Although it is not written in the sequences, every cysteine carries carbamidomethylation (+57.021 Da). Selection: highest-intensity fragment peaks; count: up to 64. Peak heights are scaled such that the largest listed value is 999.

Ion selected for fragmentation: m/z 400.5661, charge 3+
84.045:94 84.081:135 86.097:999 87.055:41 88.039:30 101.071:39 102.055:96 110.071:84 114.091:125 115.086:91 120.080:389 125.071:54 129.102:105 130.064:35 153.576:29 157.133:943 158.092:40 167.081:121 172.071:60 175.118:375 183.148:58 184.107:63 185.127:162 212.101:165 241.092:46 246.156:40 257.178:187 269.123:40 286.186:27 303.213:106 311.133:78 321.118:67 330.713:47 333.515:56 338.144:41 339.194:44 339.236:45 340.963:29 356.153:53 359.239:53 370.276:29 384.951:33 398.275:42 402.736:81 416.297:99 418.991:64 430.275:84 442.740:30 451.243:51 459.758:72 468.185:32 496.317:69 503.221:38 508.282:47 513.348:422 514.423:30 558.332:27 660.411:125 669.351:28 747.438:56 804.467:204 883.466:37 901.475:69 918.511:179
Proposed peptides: {"AIPNGSFPLKR": "99%"}
Modified residues: none | Monoisotopic mass: 1198.6822 Da | Precursor mass error: -4.8 ppm | Explained intensity: 75% | Bond coverage: 9 of 10 | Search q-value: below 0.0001
Peak labels:
86.097	immonium L/I
157.133	a_2
513.348	y_4
120.080	immonium F
175.118	y_1
804.467	y_7
257.178	y_4^2+
918.511	y_8
212.101	PN internal
185.127	b_2
84.081	immonium K-17
660.411	y_5
303.213	y_2
416.297	y_3
402.736	y_7^2+
459.758	y_8^2+
901.475	y_8-17
496.317	y_4-17
184.107	PN-28 internal
172.071	NG internal
747.438	y_6
356.153	PNGS internal
451.243	y_8-17^2+
330.713	y_5^2+
508.282	y_9^2+
339.236	PLK internal
339.194	y_9^3+
87.055	immonium N
158.092	y_1-17
269.123	PNG internal
503.221	PNGSF internal
286.186	y_2-17

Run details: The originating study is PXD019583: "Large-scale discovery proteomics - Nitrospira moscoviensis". This one is from Nitrospira moscoviensis. Sample details: run type: fraction series; strain: M-1; genome: NZ_CP011801.1; material: cells; medium: NOB mineral salts medium with nitrite; setting: membrane bioreactor, steady state; extract: soluble protein fraction, high pH reversed-phase fractionated; fraction: high pH fraction 6. The proteins had been digested by trypsin. Note that the instrument was Q Exactive.